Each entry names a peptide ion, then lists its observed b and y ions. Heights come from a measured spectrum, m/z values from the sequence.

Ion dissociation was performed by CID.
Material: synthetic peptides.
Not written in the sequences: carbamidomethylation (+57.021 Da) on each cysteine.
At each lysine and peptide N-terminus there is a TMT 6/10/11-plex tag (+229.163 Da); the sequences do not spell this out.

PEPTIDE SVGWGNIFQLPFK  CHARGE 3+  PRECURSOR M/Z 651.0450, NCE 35
• pic 310.702 / 17 = y(3)++
• pic 317.202 / 2 = b(1)
• pic 367.244 / 5 = y(4)++
• pic 376.276 / 7 = y(1)
• pic 416.271 / 2 = b(2)
• pic 431.273 / 3 = y(5)++
• pic 473.292 / 2 = b(3)
• pic 504.808 / 4 = y(6)++
• pic 523.344 / 8 = y(2)
• pic 561.350 / 4 = y(7)++
• pic 618.371 / 2 = y(8)++
• pic 620.397 / 100 = y(3)
• pic 659.371 / 3 = b(4)
• pic 716.393 / 1 = b(5)
• pic 733.481 / 6 = y(4)
• pic 830.436 / 4 = b(6)
• pic 861.540 / 4 = y(5)
• pic 943.520 / 15 = b(7)
• pic 1008.608 / 2 = y(6)
• pic 1090.588 / 3 = b(8)
• pic 1218.647 / 4 = b(9)
• pic 1331.731 / 6 = b(10)

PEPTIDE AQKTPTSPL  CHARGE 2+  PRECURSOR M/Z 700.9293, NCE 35
• pic 229.155 / 5 = y(2)
• pic 301.207 / 7 = b(1)
• pic 316.187 / 3 = y(3)
• pic 417.234 / 5 = y(4)
• pic 429.266 / 7 = b(2)
• pic 444.289 / 15 = b(4)++
• pic 486.800 / 17 = y(7)++
• pic 514.287 / 9 = y(5)
• pic 543.340 / 38 = b(6)++
• pic 550.829 / 15 = y(8)++
• pic 586.856 / 100 = b(7)++
• pic 615.335 / 15 = y(6)
• pic 635.382 / 10 = b(8)++
• pic 786.524 / 11 = b(3)
• pic 887.571 / 15 = b(4)
• pic 972.593 / 14 = y(7)
• pic 984.624 / 2 = b(5)
• pic 1085.672 / 4 = b(6)
• pic 1100.651 / 9 = y(8)
• pic 1172.704 / 14 = b(7)

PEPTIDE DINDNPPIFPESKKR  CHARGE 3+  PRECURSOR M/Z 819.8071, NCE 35
• pic 345.197 / 15 = b(1)
• pic 458.281 / 9 = b(2)
• pic 488.837 / 19 = y(4)++
• pic 532.377 / 3 = y(2)
• pic 553.358 / 2 = y(5)++
• pic 572.324 / 10 = b(3)
• pic 601.885 / 14 = y(6)++
• pic 675.419 / 12 = y(7)++
• pic 687.351 / 100 = b(4)
• pic 731.961 / 4 = y(8)++
• pic 780.487 / 29 = y(9)++
• pic 801.394 / 59 = b(5)
• pic 829.014 / 29 = y(10)++
• pic 886.035 / 92 = y(11)++
• pic 889.635 / 2 = y(3)
• pic 898.447 / 4 = b(6)
• pic 943.549 / 8 = y(12)++
• pic 976.667 / 6 = y(4)
• pic 1000.570 / 16 = y(13)++
• pic 1057.112 / 10 = y(14)++
• pic 1105.709 / 5 = y(5)
• pic 1108.584 / 8 = b(8)
• pic 1142.151 / 15 = b(14)++
• pic 1202.762 / 18 = y(6)
• pic 1255.652 / 5 = b(9)
• pic 1349.831 / 8 = y(7)
• pic 1462.915 / 3 = y(8)
• pic 1481.747 / 7 = b(11)
• pic 1559.967 / 5 = y(9)
• pic 1657.020 / 2 = y(10)

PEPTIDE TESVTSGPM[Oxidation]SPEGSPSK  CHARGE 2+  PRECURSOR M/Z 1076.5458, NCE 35
• pic 331.218 / 5 = b(1)
• pic 376.276 / 14 = y(1)
• pic 460.260 / 23 = b(2)
• pic 463.308 / 3 = y(2)
• pic 547.292 / 31 = b(3)
• pic 560.361 / 77 = y(3)
• pic 646.361 / 46 = b(4)
• pic 647.393 / 18 = y(4)
• pic 659.829 / 1 = y(11)++
• pic 703.345 / 17 = y(12)++
• pic 704.414 / 61 = y(5)
• pic 747.409 / 47 = b(5)
• pic 753.869 / 1 = y(13)++
• pic 833.457 / 8 = y(6)
• pic 834.441 / 45 = b(6)
• pic 846.919 / 3 = y(15)++
• pic 891.462 / 46 = b(7)
• pic 911.441 / 1 = y(16)++
• pic 930.509 / 100 = y(7)
• pic 988.515 / 4 = b(8)
• pic 1017.541 / 41 = y(8)
• pic 1135.550 / 15 = b(9)
• pic 1164.577 / 4 = y(9)
• pic 1222.582 / 29 = b(10)
• pic 1261.630 / 33 = y(10)
• pic 1318.651 / 44 = y(11)
• pic 1319.635 / 6 = b(11)
• pic 1405.683 / 38 = y(12)
• pic 1448.678 / 29 = b(12)
• pic 1505.699 / 9 = b(13)
• pic 1506.731 / 35 = y(13)
• pic 1592.731 / 30 = b(14)
• pic 1605.799 / 5 = y(14)
• pic 1692.831 / 11 = y(15)
• pic 1776.816 / 5 = b(16)
• pic 1821.874 / 3 = y(16)

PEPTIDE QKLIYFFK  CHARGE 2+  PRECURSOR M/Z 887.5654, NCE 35
• pic 358.229 / 11 = b(1)
• pic 376.276 / 51 = y(1)
• pic 471.331 / 3 = b(4)++
• pic 523.344 / 26 = y(2)
• pic 530.326 / 1 = y(6)++
• pic 552.863 / 10 = b(5)++
• pic 626.397 / 20 = b(6)++
• pic 670.413 / 31 = y(3)
• pic 699.931 / 11 = b(7)++
• pic 708.955 / 31 = y(7)++
• pic 715.487 / 31 = b(2)
• pic 828.571 / 40 = b(3)
• pic 833.476 / 100 = y(4)
• pic 941.655 / 40 = b(4)
• pic 946.560 / 23 = y(5)
• pic 1059.644 / 25 = y(6)
• pic 1104.718 / 26 = b(5)
• pic 1251.786 / 32 = b(6)
• pic 1398.855 / 39 = b(7)
• pic 1416.902 / 21 = y(7)

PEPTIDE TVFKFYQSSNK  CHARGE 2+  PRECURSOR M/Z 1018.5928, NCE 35
• pic 331.218 / 13 = b(1)
• pic 376.276 / 22 = y(1)
• pic 430.286 / 15 = b(2)
• pic 490.319 / 19 = y(2)
• pic 577.351 / 45 = y(3)
• pic 622.876 / 7 = b(6)++
• pic 664.383 / 54 = y(4)
• pic 686.905 / 12 = b(7)++
• pic 730.419 / 16 = y(8)++
• pic 773.937 / 15 = b(9)++
• pic 792.441 / 39 = y(5)
• pic 803.953 / 51 = y(9)++
• pic 830.959 / 34 = b(10)++
• pic 853.488 / 58 = y(10)++
• pic 934.613 / 93 = b(4)
• pic 955.505 / 82 = y(6)
• pic 1081.681 / 60 = b(5)
• pic 1102.573 / 100 = y(7)
• pic 1244.744 / 46 = b(6)
• pic 1372.803 / 82 = b(7)
• pic 1459.835 / 65 = y(8)
• pic 1546.867 / 12 = b(9)
• pic 1606.899 / 56 = y(9)
• pic 1660.910 / 38 = b(10)
• pic 1705.968 / 26 = y(10)

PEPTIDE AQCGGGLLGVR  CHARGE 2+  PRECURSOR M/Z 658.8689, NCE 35
• pic 274.187 / 3 = y(2)
• pic 301.207 / 45 = b(1)
• pic 331.209 / 12 = y(3)
• pic 429.266 / 36 = b(2)
• pic 444.293 / 14 = y(4)
• pic 508.769 / 2 = y(10)++
• pic 557.377 / 8 = y(5)
• pic 589.297 / 26 = b(3)
• pic 614.398 / 12 = y(6)
• pic 646.318 / 12 = b(4)
• pic 671.420 / 11 = y(7)
• pic 703.339 / 12 = b(5)
• pic 728.441 / 45 = y(8)
• pic 760.361 / 60 = b(6)
• pic 873.445 / 100 = b(7)
• pic 888.472 / 62 = y(9)
• pic 986.529 / 73 = b(8)
• pic 1016.531 / 69 = y(10)
• pic 1043.551 / 55 = b(9)
• pic 1142.619 / 57 = b(10)

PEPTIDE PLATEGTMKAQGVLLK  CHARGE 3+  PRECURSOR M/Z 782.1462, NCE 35
• pic 376.276 / 95 = y(1)
• pic 440.307 / 51 = b(2)
• pic 443.800 / 3 = y(6)++
• pic 489.360 / 49 = y(2)
• pic 511.344 / 38 = b(3)
• pic 602.444 / 70 = y(3)
• pic 612.392 / 24 = b(4)
• pic 657.947 / 30 = y(8)++
• pic 694.405 / 70 = b(9)++
• pic 701.512 / 32 = y(4)
• pic 723.468 / 41 = y(9)++
• pic 729.923 / 89 = b(10)++
• pic 741.434 / 65 = b(5)
• pic 758.534 / 78 = y(5)
• pic 773.991 / 27 = y(10)++
• pic 793.952 / 41 = b(11)++
• pic 798.456 / 14 = b(6)
• pic 802.502 / 100 = y(11)++
• pic 822.463 / 84 = b(12)++
• pic 867.023 / 30 = y(12)++
• pic 871.997 / 92 = b(13)++
• pic 886.592 / 32 = y(6)
• pic 899.504 / 19 = b(7)
• pic 917.547 / 95 = y(13)++
• pic 928.539 / 100 = b(14)++
• pic 953.066 / 81 = y(14)++
• pic 957.629 / 51 = y(7)
• pic 985.081 / 70 = b(15)++
• pic 1009.608 / 24 = y(15)++
• pic 1030.544 / 14 = b(8)
• pic 1314.887 / 5 = y(8)
• pic 1387.802 / 5 = b(9)
• pic 1445.928 / 3 = y(9)
• pic 1458.839 / 5 = b(10)

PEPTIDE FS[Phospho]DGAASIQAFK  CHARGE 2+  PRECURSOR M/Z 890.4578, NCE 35
• pic 376.276 / 17 = y(1)
• pic 377.239 / 6 = b(1)
• pic 461.782 / 1 = y(6)++
• pic 523.344 / 5 = y(2)
• pic 532.819 / 4 = y(8)++
• pic 544.237 / 4 = b(2)
• pic 561.329 / 16 = y(9)++
• pic 594.381 / 5 = y(3)
• pic 618.843 / 9 = y(10)++
• pic 659.264 / 20 = b(3)
• pic 702.342 / 27 = y(11)++
• pic 716.285 / 7 = b(4)
• pic 722.440 / 8 = y(4)
• pic 787.323 / 100 = b(5)
• pic 835.524 / 11 = y(5)
• pic 858.360 / 88 = b(6)
• pic 922.556 / 8 = y(6)
• pic 945.392 / 3 = b(7)
• pic 993.593 / 5 = y(7)
• pic 1064.630 / 7 = y(8)
• pic 1121.652 / 23 = y(9)
• pic 1186.534 / 3 = b(9)
• pic 1236.679 / 12 = y(10)
• pic 1257.571 / 1 = b(10)
• pic 1403.677 / 5 = y(11)
• pic 1404.640 / 8 = b(11)